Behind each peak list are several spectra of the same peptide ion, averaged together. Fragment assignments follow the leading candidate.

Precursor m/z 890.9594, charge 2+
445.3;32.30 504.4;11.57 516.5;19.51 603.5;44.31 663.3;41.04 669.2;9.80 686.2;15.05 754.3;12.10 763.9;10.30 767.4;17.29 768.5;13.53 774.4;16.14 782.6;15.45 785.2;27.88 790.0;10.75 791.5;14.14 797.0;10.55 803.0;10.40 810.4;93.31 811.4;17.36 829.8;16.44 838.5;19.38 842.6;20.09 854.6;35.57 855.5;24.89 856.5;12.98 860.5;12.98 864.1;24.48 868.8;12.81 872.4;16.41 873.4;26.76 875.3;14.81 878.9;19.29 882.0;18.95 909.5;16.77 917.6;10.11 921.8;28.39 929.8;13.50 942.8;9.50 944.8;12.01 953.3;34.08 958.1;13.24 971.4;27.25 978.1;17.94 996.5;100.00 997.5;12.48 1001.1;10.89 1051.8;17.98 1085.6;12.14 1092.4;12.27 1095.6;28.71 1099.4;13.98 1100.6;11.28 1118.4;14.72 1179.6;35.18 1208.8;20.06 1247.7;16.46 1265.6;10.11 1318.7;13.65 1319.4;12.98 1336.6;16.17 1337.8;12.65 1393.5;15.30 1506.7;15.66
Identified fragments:
y4+	445.3
y6+	663.3
b6-NH3+	669.2
b6+	686.2
b7-H2O+	767.4
b7+	785.2
y14++	791.5
y7+	810.4
y7+ M+1	811.4
b8+	872.4
p-H2O++	882.0
y8+	909.5
b9+	971.4
y9+	996.5
y9+ M+1	997.5
y10+	1095.6
b10+	1118.4
y11+	1208.8
b11+	1265.6
b12+	1336.6
b13+	1393.5
b14+	1506.7
Call: AQEDELVSVFFAGLQK
Assignment confidence: near certain
Modified residues: none
Formula: C81H125N19O26
Share of listed intensity explained: 45%
Bond coverage: 11 of 15
From protein: Tuberous sclerosis 2 protein homolog (tsc2, Q9UUG9)
Residues: 785-800
Species: Schizosaccharomyces pombe
Order not shown by the fragments: A1-Q2, E3-E5, Q15-K16

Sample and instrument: Taxonomy: Schizosaccharomyces pombe. MS2 fragmentation method: CID. MS2 resolution: low (0.5 m/z tolerance).